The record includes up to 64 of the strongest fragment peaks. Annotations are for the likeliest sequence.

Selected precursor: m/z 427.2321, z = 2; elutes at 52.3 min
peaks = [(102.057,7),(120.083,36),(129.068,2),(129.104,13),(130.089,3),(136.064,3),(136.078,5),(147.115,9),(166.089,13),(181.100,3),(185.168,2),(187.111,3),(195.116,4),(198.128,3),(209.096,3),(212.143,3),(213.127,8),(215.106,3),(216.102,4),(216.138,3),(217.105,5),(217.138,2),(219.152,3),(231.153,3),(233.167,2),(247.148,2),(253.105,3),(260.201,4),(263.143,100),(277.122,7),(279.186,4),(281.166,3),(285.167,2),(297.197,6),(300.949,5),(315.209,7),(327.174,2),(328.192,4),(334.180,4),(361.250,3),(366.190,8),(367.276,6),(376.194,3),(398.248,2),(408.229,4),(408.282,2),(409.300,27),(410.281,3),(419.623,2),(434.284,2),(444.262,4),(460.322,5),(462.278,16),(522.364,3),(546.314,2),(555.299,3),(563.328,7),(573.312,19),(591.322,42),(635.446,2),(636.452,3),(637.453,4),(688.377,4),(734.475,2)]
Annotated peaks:
- y(1), 166.089
- y(2), 263.143
- b(2), 216.138
- b(3), 315.209
- b(4), 462.278
- b(5), 591.322
- b(6), 688.377
- b(2)-H2O, 198.128
- b(3)-H2O, 297.197
- b(4)-H2O, 444.262
- b(5)-H2O, 573.312
- a(4), 434.284
- a(5), 563.328
- internal-SV, 187.111
- internal-VF-CO, 219.152
- internal-VF, 247.148
- internal-FE, 277.122
- internal-SVF, 334.180
- internal-VFE, 376.194
- imm(E), 102.057
- imm(F), 120.083
Suggested sequence: KSVFEPF
Match confidence: probable, 95%
Close rivals: nothing close
Monoisotopic mass: 852.4382 Da
Cleavages seen: 5 of 6
Species: Brochothrix thermosphacta
Neutral mass: 852.450 Da
Cleavage: one end was not made by the enzyme

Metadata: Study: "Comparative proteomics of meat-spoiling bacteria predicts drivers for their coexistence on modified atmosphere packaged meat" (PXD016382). Sample conditions: material: bacterial cells; medium: meat simulation medium; time: exponential growth phase. Proteolytic enzyme: trypsin. The mass spectrometer used was Q Exactive HF-X, with HCD as the fragmentation method.